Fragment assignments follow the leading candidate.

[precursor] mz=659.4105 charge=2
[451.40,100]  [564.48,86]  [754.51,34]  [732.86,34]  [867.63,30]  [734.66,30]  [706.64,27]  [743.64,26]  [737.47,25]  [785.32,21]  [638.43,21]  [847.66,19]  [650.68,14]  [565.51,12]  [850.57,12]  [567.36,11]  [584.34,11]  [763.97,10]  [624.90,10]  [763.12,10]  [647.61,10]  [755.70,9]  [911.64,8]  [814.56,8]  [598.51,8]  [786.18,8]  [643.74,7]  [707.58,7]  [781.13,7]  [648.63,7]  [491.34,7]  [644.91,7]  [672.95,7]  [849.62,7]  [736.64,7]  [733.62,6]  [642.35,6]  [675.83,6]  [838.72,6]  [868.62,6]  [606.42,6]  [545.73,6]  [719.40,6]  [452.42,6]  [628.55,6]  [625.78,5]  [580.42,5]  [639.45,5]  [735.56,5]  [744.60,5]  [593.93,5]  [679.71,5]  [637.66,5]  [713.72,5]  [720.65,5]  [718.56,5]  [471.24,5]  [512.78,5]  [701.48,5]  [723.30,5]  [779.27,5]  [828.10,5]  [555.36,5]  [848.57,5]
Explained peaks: 451.40 is y(1) +K[+304.2071], 564.48 is y(2) +L, 734.66 is y(4) +AV, 847.66 is y(5) +L, 471.24 is b(5), 584.34 is b(6) +L, 754.51 is b(8) +AV, 867.63 is b(9) +L, 567.36 is b(6)-NH3, 638.43 is b(7)-NH3, 737.47 is b(8)-NH3, 849.62 is b(9)-H2O, 850.57 is b(9)-NH3, 650.68 is p-H2O++, 452.42 is y(1) isotope, 565.51 is y(2) isotope, 639.45 is b(7)-NH3 isotope, 735.56 is y(4) isotope, 755.70 is b(8) isotope, 848.57 is y(5) isotope, 868.62 is b(9) isotope
Sequence: AGDNILAVLK[+304.2071] - uncertain
Measured neutral mass: 1316.806 Da

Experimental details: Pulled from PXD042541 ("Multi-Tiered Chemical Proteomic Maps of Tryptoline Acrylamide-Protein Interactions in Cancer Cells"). This sample is of Homo sapiens origin. Sample details: strain: Ramos; material: cells. Proteolysis: trypsin. These are CID spectra. Fragments were measured at unit resolution, so match them within 0.5 m/z.